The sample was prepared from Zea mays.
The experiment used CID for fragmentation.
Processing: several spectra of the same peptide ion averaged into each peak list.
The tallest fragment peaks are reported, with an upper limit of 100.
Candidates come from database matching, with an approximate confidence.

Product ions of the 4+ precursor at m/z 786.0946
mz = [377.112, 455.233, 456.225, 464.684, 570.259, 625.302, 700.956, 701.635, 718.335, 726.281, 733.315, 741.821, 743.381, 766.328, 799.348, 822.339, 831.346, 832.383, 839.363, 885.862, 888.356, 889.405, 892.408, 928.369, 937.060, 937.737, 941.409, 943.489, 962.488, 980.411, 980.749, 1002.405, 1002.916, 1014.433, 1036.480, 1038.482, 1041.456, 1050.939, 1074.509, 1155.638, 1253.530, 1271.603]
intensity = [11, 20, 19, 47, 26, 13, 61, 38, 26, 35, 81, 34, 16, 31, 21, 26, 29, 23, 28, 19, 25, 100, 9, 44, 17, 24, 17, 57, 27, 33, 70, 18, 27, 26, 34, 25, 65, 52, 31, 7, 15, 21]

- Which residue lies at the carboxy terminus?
  Lysine (K).

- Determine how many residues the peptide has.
  Number of residues: 29.

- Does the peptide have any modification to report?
  Yes. Modification entry: carbamidomethylation on C16.

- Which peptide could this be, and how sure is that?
  #1 TTMEDAHAALPDLDEC[+57.0215]TSFFGVYDGHGGK	99%

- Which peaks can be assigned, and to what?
  455.233: y(5); 570.259: y(6); 733.315: y(7); 832.383: y(8); 889.405: y(9); 1036.480: y(10); 766.328: y(14)^2; 888.356: y(16)^2; 1002.405: y(18)^2; 1050.939: y(19)^2; 700.956: y(19)^3; 980.411: y(27)^3; 928.369: b(9); 464.684: b(9)^2; 1041.456: b(10); 1253.530: b(12); 885.862: b(16)^2; 822.339: y(15)-NH3^2; 980.749: y(27)^3 iso1; 1002.916: y(18)^2 iso1